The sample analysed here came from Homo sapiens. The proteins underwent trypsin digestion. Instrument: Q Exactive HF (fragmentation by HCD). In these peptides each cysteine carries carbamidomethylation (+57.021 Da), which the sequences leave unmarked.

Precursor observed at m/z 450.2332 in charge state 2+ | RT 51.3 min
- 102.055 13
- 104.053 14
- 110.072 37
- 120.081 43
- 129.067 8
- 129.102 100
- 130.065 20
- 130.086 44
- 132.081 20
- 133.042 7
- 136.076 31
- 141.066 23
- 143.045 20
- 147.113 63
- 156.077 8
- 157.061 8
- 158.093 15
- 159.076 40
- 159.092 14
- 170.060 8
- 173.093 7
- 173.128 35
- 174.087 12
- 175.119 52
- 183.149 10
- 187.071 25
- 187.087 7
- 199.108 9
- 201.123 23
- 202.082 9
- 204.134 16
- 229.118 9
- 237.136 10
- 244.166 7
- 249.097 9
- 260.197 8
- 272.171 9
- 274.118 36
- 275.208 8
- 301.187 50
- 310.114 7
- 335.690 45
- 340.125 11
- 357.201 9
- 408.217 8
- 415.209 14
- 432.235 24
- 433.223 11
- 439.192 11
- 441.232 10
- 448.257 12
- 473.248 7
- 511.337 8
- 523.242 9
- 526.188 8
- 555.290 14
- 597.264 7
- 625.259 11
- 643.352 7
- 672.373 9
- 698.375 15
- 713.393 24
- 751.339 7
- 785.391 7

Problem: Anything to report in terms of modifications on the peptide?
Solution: No, none.

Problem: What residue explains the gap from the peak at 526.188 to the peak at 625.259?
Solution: Peak-to-peak difference 99.071; matches valine (V), residue mass 99.068.

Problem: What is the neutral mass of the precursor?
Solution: 898.452 Da, where the mass equals 2 times (m/z − 1.00728).

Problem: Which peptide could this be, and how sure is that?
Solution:
1) GESDHVKK (0.95)

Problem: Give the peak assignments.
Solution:
imm. E: 102.055
imm. H: 110.072
y1-H2O: 129.102
y1-NH3: 130.086
y1: 147.113
a2: 159.076
b2: 187.071
y2: 275.208
int SDH: 340.125
y6^2+: 357.201
int SDHV: 439.192
precursor-H2O^2+: 441.232
y4: 511.337
b5: 526.188
a6: 597.264
b6: 625.259
y6: 713.393

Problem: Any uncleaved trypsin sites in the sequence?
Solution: Missed sites: 1, after K7.

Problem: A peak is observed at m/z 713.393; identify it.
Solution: That peak, m/z 713.393, is y6: the last 6 residues (SDHVKK), charge 1+.